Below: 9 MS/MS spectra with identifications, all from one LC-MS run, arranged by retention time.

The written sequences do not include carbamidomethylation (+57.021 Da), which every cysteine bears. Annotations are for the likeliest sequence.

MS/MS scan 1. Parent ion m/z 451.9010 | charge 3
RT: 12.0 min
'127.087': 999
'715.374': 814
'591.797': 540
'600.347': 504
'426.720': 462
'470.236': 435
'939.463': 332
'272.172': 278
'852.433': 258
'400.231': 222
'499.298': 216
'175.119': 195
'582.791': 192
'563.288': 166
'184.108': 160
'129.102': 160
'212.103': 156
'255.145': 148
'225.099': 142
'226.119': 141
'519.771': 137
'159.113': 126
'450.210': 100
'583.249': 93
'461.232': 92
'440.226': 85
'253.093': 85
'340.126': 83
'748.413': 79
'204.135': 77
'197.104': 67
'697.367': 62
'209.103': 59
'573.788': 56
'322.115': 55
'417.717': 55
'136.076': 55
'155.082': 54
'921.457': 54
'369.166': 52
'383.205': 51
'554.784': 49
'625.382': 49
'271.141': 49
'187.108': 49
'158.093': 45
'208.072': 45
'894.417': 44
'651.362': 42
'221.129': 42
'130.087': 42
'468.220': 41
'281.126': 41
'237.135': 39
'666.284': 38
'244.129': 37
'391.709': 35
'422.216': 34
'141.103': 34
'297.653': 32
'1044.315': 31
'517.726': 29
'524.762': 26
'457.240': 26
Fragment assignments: 175.119 -> y1, 272.172 -> y2, 400.231 -> y3, 499.298 -> y4, 600.347 -> y5, 715.374 -> y6, 852.433 -> y7, 426.720 -> y7²⁺, 939.463 -> y8, 470.236 -> y8²⁺, 519.771 -> y9²⁺, 563.288 -> y10²⁺, 591.797 -> y11²⁺, 158.093 -> y1-NH3, 255.145 -> y2-NH3, 383.205 -> y3-NH3, 697.367 -> y6-H2O, 417.717 -> y7-H2O²⁺, 921.457 -> y8-H2O, 461.232 -> y8-H2O²⁺, 582.791 -> y11-H2O²⁺, 212.103 -> b2-NH3, 369.166 -> b7-NH3²⁺, 159.113 -> int SV-CO, 187.108 -> int SV, 197.104 -> int SH-CO, 225.099 -> int SH, 226.119 -> int QP, 244.129 -> int GSV, 253.093 -> int HD, 322.115 -> int SHD-H2O, 340.126 -> int SHD
Rank 1: [+43.0058]-KGSVSHDTVQPR
Estimated confidence: 0.99
Lower-ranked matches: none close

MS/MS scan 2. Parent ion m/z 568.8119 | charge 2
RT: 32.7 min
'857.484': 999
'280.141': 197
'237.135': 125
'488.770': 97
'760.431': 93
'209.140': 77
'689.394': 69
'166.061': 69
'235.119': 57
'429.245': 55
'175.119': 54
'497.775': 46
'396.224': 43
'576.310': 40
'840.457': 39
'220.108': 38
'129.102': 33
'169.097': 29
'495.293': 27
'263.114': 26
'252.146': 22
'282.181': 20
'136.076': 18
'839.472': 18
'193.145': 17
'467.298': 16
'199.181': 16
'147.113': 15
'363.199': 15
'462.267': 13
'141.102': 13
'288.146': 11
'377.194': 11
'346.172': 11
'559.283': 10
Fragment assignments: 175.119 -> y1, 363.199 -> y3, 462.267 -> y4, 576.310 -> y5, 689.394 -> y6, 760.431 -> y7, 857.484 -> y8, 429.245 -> y8²⁺, 497.775 -> y9²⁺, 280.141 -> b2, 377.194 -> b3, 346.172 -> y3-NH3, 559.283 -> y5-NH3, 839.472 -> y8-H2O, 840.457 -> y8-NH3, 488.770 -> y9-H2O²⁺, 252.146 -> a2, 141.102 -> int PA-CO, 169.097 -> int PA, 235.119 -> int HP, 282.181 -> int PAL, 396.224 -> int PALN, 495.293 -> int PALNV
Rank 1: [+43.0058]-VHPALNVSTR
Estimated confidence: 0.99
Lower-ranked matches: none close

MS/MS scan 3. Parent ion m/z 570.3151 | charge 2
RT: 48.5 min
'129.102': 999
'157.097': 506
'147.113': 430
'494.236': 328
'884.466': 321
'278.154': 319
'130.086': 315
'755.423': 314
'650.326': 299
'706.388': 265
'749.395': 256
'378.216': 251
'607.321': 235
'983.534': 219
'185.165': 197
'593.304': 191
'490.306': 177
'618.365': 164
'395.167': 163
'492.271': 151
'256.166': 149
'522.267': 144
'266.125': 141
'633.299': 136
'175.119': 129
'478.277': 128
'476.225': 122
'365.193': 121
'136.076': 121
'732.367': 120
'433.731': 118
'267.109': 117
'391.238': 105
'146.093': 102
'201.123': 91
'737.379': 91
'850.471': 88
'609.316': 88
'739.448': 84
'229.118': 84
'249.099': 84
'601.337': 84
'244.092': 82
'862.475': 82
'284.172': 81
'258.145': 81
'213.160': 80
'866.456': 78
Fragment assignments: 147.113 -> y1, 278.154 -> y2, 391.238 -> y3, 490.306 -> y4, 618.365 -> y5, 755.423 -> y6, 378.216 -> y6²⁺, 884.466 -> y7, 983.534 -> y8, 492.271 -> y8²⁺, 157.097 -> b1, 256.166 -> b2, 522.267 -> b4, 650.326 -> b5, 749.395 -> b6, 862.475 -> b7, 130.086 -> y1-NH3, 601.337 -> y5-NH3, 866.456 -> y7-H2O, 433.731 -> y7-H2O²⁺, 633.299 -> b5-NH3, 732.367 -> b6-NH3, 129.102 -> a1, 185.165 -> int VL-CO, 201.123 -> int VE-CO, 213.160 -> int VL, 229.118 -> int VE, 249.099 -> int EH-H2O, 266.125 -> int HQ, 267.109 -> int EH, 365.193 -> int HQV, 395.167 -> int EHQ, 478.277 -> int HQVL, 494.236 -> int VEHQ
Rank 1: [+43.0058]-IVEHQVLMK
Estimated confidence: 0.99
Lower-ranked matches: none close

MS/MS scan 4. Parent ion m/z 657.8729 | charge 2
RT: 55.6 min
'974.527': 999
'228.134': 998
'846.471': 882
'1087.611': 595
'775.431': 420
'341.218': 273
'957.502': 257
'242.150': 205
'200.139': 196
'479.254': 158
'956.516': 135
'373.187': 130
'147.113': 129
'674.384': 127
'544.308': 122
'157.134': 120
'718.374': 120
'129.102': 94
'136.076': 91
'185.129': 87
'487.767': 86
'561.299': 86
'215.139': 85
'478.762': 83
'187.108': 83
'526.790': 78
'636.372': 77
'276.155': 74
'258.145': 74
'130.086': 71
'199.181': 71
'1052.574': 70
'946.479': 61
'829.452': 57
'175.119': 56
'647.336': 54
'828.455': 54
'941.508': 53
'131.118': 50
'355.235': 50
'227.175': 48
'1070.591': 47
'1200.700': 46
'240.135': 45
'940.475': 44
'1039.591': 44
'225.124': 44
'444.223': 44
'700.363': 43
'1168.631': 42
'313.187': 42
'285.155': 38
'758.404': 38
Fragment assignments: 147.113 -> y1, 276.155 -> y2, 561.299 -> y4, 674.384 -> y5, 775.431 -> y6, 846.471 -> y7, 974.527 -> y8, 487.767 -> y8²⁺, 1087.611 -> y9, 544.308 -> y9²⁺, 1200.700 -> y10, 228.134 -> b2, 341.218 -> b3, 1039.591 -> b9, 1168.631 -> b10, 129.102 -> y1-H2O, 130.086 -> y1-NH3, 258.145 -> y2-H2O, 758.404 -> y6-NH3, 828.455 -> y7-H2O, 956.516 -> y8-H2O, 957.502 -> y8-NH3, 478.762 -> y8-H2O²⁺, 479.254 -> y8-NH3²⁺, 1070.591 -> y9-NH3, 200.139 -> a2, 199.181 -> int IL-CO, 215.139 -> int TL, 227.175 -> int IL, 242.150 -> int LQ, 313.187 -> int LQA, 355.235 -> int ILQ, 829.452 -> y7-H2O iso1
Rank 1: [+43.0058]-AILQATLREEK
Estimated confidence: 0.99
Lower-ranked matches: none close

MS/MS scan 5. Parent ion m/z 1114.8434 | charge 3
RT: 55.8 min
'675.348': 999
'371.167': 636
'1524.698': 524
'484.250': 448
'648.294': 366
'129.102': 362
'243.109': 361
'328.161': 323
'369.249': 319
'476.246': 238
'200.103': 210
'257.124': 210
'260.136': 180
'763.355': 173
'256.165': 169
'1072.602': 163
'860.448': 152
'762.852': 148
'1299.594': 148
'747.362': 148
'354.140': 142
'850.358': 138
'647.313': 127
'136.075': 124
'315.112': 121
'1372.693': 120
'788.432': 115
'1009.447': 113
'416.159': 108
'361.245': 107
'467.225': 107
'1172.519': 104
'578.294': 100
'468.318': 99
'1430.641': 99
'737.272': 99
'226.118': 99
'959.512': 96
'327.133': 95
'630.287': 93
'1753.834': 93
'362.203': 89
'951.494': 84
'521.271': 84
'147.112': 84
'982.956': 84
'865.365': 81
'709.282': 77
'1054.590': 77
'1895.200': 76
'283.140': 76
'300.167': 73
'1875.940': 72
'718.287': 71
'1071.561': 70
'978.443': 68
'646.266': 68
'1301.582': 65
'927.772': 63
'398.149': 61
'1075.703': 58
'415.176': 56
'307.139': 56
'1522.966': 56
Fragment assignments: 147.112 -> y1, 361.245 -> y3, 521.271 -> y4, 578.294 -> y5, 675.348 -> y6, 788.432 -> y7, 951.494 -> y8, 476.246 -> y8²⁺, 1299.594 -> y11, 1524.698 -> y13, 762.852 -> y13²⁺, 1753.834 -> y15, 243.109 -> b2, 371.167 -> b3, 484.250 -> b4, 647.313 -> b5, 129.102 -> y1-H2O, 354.140 -> b3-NH3, 467.225 -> b4-NH3, 630.287 -> b5-NH3, 226.118 -> int PQ, 257.124 -> int QQ, 283.140 -> int PQG, 315.112 -> int PGC, 327.133 -> int YY, 416.159 -> int PGCT, 737.272 -> int PQGCMY, 136.075 -> Imm-Y, 763.355 -> y13²⁺ iso1
Rank 1: [+43.0058]-AQQLYYYKDEEDTKPQGCMYLPGCTIK
Estimated confidence: 0.99
Lower-ranked matches: none close

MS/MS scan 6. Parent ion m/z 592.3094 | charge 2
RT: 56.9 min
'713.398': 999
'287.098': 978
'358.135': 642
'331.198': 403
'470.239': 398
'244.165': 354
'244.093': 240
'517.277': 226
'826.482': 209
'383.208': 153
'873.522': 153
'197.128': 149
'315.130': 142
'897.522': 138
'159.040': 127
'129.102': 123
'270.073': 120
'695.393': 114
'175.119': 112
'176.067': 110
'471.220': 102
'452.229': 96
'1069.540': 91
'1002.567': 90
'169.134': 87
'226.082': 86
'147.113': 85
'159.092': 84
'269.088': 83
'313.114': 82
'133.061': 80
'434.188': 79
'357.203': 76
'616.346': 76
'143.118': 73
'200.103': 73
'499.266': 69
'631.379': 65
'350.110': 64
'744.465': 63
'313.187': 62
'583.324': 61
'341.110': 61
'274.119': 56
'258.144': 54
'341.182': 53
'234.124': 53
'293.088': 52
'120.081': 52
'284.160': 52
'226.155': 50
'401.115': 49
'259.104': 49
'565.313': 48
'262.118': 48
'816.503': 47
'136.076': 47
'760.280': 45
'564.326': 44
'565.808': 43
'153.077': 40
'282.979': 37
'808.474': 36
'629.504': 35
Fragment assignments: 147.113 -> y1, 244.165 -> y2, 331.198 -> y3, 517.277 -> y4, 616.346 -> y5, 713.398 -> y6, 357.203 -> y6²⁺, 826.482 -> y7, 897.522 -> y8, 159.040 -> b1, 287.098 -> b2, 358.135 -> b3, 471.220 -> b4, 129.102 -> y1-H2O, 226.155 -> y2-H2O, 313.187 -> y3-H2O, 499.266 -> y4-H2O, 695.393 -> y6-H2O, 808.474 -> y7-H2O, 269.088 -> b2-H2O, 270.073 -> b2-NH3, 341.110 -> b3-NH3, 259.104 -> a2, 169.134 -> int PV-CO, 197.128 -> int PV, 200.103 -> int QA, 274.119 -> int WS, 383.208 -> int PVW, 470.239 -> int PVWS, 159.092 -> Imm-W
Rank 1: [+43.0058]-DQALPVWSPK
Estimated confidence: 0.99
Lower-ranked matches: none close

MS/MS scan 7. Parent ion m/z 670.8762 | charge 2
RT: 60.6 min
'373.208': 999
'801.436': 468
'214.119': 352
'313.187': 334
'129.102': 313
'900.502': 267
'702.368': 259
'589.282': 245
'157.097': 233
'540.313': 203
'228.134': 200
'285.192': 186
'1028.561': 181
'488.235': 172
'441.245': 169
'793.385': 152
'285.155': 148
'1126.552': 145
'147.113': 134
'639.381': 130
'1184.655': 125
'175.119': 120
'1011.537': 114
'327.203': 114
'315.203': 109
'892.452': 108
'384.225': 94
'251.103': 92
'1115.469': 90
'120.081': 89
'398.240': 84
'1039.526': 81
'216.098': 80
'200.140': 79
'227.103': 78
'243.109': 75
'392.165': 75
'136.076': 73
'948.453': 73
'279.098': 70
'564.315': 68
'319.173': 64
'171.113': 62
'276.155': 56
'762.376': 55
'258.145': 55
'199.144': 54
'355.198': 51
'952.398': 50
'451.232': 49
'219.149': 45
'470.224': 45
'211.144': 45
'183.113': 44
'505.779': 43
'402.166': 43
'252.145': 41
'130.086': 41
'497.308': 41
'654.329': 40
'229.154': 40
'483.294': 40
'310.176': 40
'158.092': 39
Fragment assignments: 147.113 -> y1, 276.155 -> y2, 373.208 -> y3, 488.235 -> y4, 589.282 -> y5, 702.368 -> y6, 801.436 -> y7, 900.502 -> y8, 1028.561 -> y9, 564.315 -> y10²⁺, 1184.655 -> y11, 157.097 -> b1, 214.119 -> b2, 313.187 -> b3, 441.245 -> b4, 540.313 -> b5, 639.381 -> b6, 130.086 -> y1-NH3, 258.145 -> y2-H2O, 355.198 -> y3-H2O, 470.224 -> y4-H2O, 1011.537 -> y9-NH3, 505.779 -> y9-H2O²⁺, 129.102 -> a1, 285.192 -> a3, 199.144 -> int VV, 200.140 -> int VQ-CO, 227.103 -> int PE, 228.134 -> int VQ, 285.155 -> int GVQ, 327.203 -> int VQV, 384.225 -> int GVQV
Rank 1: [+43.0058]-LGVQVVITDPEK
Estimated confidence: 0.99
Lower-ranked matches: none close

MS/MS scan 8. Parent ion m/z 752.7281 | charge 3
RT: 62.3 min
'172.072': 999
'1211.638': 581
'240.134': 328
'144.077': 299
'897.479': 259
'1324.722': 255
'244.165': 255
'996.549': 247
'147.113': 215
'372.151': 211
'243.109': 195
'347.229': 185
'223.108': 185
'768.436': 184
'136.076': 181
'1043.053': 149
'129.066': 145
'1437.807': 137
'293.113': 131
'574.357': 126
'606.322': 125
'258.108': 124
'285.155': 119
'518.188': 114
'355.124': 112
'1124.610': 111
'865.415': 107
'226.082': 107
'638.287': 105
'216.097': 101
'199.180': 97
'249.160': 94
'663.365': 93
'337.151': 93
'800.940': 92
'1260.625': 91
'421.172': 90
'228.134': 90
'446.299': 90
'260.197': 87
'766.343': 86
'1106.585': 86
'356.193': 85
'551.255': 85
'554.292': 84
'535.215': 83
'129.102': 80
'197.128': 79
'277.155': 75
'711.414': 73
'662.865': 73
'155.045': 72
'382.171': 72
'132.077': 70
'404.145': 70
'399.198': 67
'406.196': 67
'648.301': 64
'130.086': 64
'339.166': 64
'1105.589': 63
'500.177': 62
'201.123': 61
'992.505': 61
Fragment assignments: 147.113 -> y1, 260.197 -> y2, 347.229 -> y3, 446.299 -> y4, 574.357 -> y5, 711.414 -> y6, 768.436 -> y7, 897.479 -> y8, 996.549 -> y9, 1124.610 -> y10, 1211.638 -> y11, 606.322 -> y11²⁺, 1324.722 -> y12, 662.865 -> y12²⁺, 1437.807 -> y13, 800.940 -> y14²⁺, 1043.053 -> y18²⁺, 172.072 -> b1, 285.155 -> b2, 399.198 -> b3, 1260.625 -> b10, 129.102 -> y1-H2O, 130.086 -> y1-NH3, 554.292 -> y10-NH3²⁺, 382.171 -> b3-NH3, 638.287 -> b5-H2O, 144.077 -> a1, 201.123 -> int IS, 216.097 -> int SQ, 228.134 -> int IN, 243.109 -> int NQ, 249.160 -> int YL-CO, 258.108 -> int QE, 277.155 -> int YL, 293.113 -> int EY, 356.193 -> int INQ, 372.151 -> int NQE, 406.196 -> int EYL, 421.172 -> int QEY, 535.215 -> int NQEY, 136.076 -> Imm-Y, 663.365 -> y12²⁺ iso1
Rank 1: [+43.0058]-QINQEYLISQVEGHQVSLK
Estimated confidence: 0.99
Lower-ranked matches: none close

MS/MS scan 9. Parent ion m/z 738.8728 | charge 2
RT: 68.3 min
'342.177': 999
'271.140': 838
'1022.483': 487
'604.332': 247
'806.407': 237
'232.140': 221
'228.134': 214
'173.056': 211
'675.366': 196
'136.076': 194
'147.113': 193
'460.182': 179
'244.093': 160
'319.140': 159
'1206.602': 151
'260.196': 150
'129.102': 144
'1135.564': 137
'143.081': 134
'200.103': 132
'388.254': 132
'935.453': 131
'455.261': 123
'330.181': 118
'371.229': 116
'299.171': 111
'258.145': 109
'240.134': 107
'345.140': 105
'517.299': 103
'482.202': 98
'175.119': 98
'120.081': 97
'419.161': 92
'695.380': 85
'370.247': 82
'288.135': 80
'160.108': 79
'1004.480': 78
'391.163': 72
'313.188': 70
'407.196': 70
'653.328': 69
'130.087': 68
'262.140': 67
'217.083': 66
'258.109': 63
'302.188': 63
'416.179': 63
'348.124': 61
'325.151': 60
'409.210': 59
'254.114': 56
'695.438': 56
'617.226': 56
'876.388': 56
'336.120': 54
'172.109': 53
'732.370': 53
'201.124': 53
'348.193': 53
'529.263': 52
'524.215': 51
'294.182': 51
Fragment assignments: 147.113 -> y1, 260.196 -> y2, 388.254 -> y3, 517.299 -> y4, 604.332 -> y5, 675.366 -> y6, 806.407 -> y7, 935.453 -> y8, 1022.483 -> y9, 1135.564 -> y10, 1206.602 -> y11, 143.081 -> b1, 271.140 -> b2, 342.177 -> b3, 455.261 -> b4, 129.102 -> y1-H2O, 130.087 -> y1-NH3, 370.247 -> y3-H2O, 371.229 -> y3-NH3, 1004.480 -> y9-H2O, 254.114 -> b2-NH3, 325.151 -> b3-NH3, 653.328 -> b6-H2O, 172.109 -> int QA-CO, 200.103 -> int QA, 201.124 -> int LS, 217.083 -> int SE, 258.109 -> int EQ, 313.188 -> int QAL, 345.140 -> int SEQ, 348.124 -> int SEM, 416.179 -> int ASEQ, 419.161 -> int SEMA
Rank 1: [+43.0058]-VQALSEMASEQLK
Estimated confidence: 0.99
Lower-ranked matches: none close

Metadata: Sample source (organism): Homo sapiens. Sample conditions: clinical group: histologically normal; time: adult; material: CD4+ T cells; extract: basic reversed-phase peptide fractionation; method: basic reversed-phase fractionation, LTQ Orbitrap Elite; fraction: 09. Enzymatic digestion was performed using trypsin. Ions fragmented via HCD.